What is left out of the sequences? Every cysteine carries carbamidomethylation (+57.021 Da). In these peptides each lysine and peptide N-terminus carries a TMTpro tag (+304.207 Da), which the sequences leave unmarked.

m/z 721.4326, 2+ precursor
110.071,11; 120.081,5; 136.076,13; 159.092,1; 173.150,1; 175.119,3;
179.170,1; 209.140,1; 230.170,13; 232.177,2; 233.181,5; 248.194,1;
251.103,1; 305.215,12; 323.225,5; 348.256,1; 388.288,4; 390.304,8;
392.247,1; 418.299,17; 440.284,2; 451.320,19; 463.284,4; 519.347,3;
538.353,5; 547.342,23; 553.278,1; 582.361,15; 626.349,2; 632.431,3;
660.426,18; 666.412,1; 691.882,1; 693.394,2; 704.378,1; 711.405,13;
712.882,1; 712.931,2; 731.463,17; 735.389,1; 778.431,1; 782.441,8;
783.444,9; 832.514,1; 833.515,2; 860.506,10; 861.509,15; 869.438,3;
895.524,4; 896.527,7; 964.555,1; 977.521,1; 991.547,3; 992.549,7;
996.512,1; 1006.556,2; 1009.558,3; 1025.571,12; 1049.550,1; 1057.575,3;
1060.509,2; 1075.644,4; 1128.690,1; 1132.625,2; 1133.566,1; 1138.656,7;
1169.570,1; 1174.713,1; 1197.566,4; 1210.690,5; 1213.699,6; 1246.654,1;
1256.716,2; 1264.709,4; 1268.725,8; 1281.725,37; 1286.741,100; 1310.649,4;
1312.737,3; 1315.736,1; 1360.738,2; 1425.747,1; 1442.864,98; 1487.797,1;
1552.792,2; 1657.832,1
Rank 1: LELAEMK
Conf.: high, 99%
Modifications: only the fixed ones
Molecular formula: C52[13C]14H114N10[15N]4O18S
Calculated monoisotopic mass: 1440.8507 Da
Precursor mass error: -0.1 ppm
Matched intensity: 28%
Cleavages seen: 6 of 6
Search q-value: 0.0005
Protein match: RCG31143 (Mycbp, A6IS38)
Residues: 67-73
Observed mass: 1440.851 Da
Order not shown by the fragments: none
Fragment assignments: cleaved tag = 305.215, a1 = 390.304, b1 = 418.299, y1 = 451.320, a2 = 519.347, b2 = 547.342, y2 = 582.361, a3 = 632.431, b3 = 660.426, y3-18 = 693.394, y3 = 711.405, b4 = 731.463, y4 = 782.441, a5 = 832.514, b5 = 860.506, y5 = 895.524, b6 = 991.547, y6-18 = 1006.556

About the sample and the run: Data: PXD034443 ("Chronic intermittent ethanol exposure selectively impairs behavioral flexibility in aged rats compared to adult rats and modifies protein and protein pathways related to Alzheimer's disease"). The sample was sourced from Rattus norvegicus. The sample: material: hippocampus; time: young adult (8 weeks old at start); tmt mix: ethanol gavage and water gavage rats; fraction: 4. Digestion protease: trypsin. The mass spectrometer was Q Exactive HF.